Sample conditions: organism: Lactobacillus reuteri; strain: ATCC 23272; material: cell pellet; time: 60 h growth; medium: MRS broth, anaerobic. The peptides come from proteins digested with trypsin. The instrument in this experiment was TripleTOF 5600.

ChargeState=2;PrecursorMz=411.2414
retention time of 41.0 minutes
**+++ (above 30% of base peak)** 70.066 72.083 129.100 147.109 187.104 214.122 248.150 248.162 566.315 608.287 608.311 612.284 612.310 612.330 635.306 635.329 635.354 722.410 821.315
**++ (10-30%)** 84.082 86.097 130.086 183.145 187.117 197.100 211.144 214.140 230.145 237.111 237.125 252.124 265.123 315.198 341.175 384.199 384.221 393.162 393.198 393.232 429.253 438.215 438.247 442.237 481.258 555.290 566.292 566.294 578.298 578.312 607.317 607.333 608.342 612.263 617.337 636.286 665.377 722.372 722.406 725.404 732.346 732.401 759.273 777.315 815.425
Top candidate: VGVHNPAK, almost certain
Calculated mass: 820.4555 Da
Error: +15.5 ppm
Explained intensity: 15%
Cleavages seen: 4 of 7
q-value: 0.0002
Protein: 3-beta hydroxysteroid dehydrogenase/isomerase (Lreu_0182, A5VHX8)
Taxon: Limosilactobacillus reuteri
Precursor neutral mass: 820.468 Da
Residues the ladder does not order: N5-K8
Marked peaks: y4 at 429.253, y5 at 566.315, y6 at 665.377, y7 at 722.406, b4 at 393.232, y1-NH3 at 130.086, imm(P) at 70.066, imm(V) at 72.083, imm(K-NH3) at 84.082